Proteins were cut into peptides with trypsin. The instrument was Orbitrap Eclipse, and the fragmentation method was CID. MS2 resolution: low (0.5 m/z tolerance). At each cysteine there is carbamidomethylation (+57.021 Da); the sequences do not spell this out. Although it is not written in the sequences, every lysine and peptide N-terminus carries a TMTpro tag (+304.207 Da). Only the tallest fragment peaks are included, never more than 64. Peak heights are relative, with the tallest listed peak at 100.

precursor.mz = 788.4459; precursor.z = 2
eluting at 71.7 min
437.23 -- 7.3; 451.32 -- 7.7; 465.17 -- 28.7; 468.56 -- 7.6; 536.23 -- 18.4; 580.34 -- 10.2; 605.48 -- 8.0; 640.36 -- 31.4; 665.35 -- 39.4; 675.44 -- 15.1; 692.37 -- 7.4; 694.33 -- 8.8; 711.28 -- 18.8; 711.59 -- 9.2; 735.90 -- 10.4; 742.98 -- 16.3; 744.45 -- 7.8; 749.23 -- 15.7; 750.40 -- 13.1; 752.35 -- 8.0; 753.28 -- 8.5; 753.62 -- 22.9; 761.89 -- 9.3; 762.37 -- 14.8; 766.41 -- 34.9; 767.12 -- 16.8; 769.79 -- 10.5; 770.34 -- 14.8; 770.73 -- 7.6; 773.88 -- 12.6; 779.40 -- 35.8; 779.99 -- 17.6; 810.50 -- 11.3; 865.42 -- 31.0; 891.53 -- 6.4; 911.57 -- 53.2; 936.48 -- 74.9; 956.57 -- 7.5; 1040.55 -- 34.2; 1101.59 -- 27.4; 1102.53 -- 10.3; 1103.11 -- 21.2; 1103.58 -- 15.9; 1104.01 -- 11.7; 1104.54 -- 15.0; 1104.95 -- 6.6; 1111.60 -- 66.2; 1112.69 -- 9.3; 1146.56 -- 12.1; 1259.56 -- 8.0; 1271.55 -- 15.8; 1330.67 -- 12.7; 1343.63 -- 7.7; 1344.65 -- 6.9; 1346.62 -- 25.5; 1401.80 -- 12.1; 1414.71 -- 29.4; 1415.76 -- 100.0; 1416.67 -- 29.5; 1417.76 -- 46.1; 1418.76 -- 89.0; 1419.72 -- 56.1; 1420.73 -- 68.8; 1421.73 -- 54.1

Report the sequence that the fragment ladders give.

For the precursor at m/z 788.4459 in charge state 2+, the neutral mass is 1574.877 Da.

y ions: C-terminus first, starting mass water plus a proton (19.018):
y? 640.36: +621.34 = a gap (residues unknown)
y? 711.28: +70.92 = A
y? 810.50: +99.22 = V
y? 911.57: +101.07 = T
y? 1040.55: +128.98 = E
y? 1111.60: +71.05 = A
Final y -> MH+: 464.28 = C(+57.02) with the terminal +304.21

b series (read from the N-terminus; start 1.007, a proton):
b1 465.17: +464.16 = C(+57.02) with the terminal +304.21
b2 536.23: +71.06 = A
b3 665.35: +129.12 = E
b4 766.41: +101.06 = T
b5 865.42: +99.01 = V
b6 936.48: +71.06 = A
b8 1146.56: +210.08 = a gap that could be L/I + P
b9 1259.56: +113.00 = L/I
b10 1330.67: +71.11 = A
b11 1401.80: +71.13 = A
Subtracting water and the last b ion from MH+: 156.07 = R

So far the sequence reads CAETVA{210.08}LAAR, with masses in place of the unread parts. Each L may be isoleucine.

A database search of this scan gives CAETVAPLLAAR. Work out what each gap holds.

PL accounts for the 210.08 gap (calc. 210.137).
The peptide's calculated mass is 1574.878 Da.

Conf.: 0.99
Peak labels: 640.36 y6, 711.28 y7 +A, 810.50 y8 +V, 911.57 y9 +T, 1040.55 y10 +E, 1111.60 y11 +A, 465.17 b1 +C, 536.23 b2 +A, 665.35 b3 +E, 766.41 b4 +T, 865.42 b5 +V, 936.48 b6 +A, 1146.56 b8 +PL, 1259.56 b9 +L, 1330.67 b10 +A, 1401.80 b11 +A, 437.23 a1, 779.40 prec-18^2+, 1112.69 y11 13C